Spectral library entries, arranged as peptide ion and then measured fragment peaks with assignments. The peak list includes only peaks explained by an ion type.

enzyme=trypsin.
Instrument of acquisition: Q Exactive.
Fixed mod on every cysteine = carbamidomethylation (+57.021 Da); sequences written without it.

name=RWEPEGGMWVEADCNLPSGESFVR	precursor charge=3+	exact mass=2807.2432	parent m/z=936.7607
1. [878.438,100%] (y8)
2. [1129.491,29%] (b9)
3. [943.409,25%] (b8)
4. [1357.602,19%] (b11)
5. [1228.560,18%] (b10)
6. [1101.495,10%] (a9)
7. [781.388,10%] (y7)
8. [1200.565,10%] (a10)
9. [1265.602,10%] (y11)
10. [1580.699,9%] (y14)
11. [1543.673,9%] (b13)
12. [1380.623,8%] (y12)
13. [991.522,8%] (y9)
14. [915.412,8%] (a8)
15. [1451.662,7%] (y13)
16. [508.288,7%] (y4)
17. [472.231,7%] (b3)
18. [1105.564,7%] (y10)
19. [694.354,5%] (y6)
20. [1428.635,4%] (b12)
21. [812.367,4%] (b7)
22. [861.416,4%] (y8-NH3)
23. [698.327,3%] (b5)
24. [275.081,2%] (internal CN)
25. [860.428,2%] (y8-H2O)
26. [276.066,2%] (internal DC)
27. [1329.607,2%] (a11)
28. [658.266,2%] (internal PEGGMW)
29. [1679.768,1%] (y15)
30. [229.119,1%] (internal VE)
31. [371.157,1%] (internal PSGE)
32. [274.188,1%] (y2)
33. [1563.678,1%] (y14-NH3)
Confidence: 99%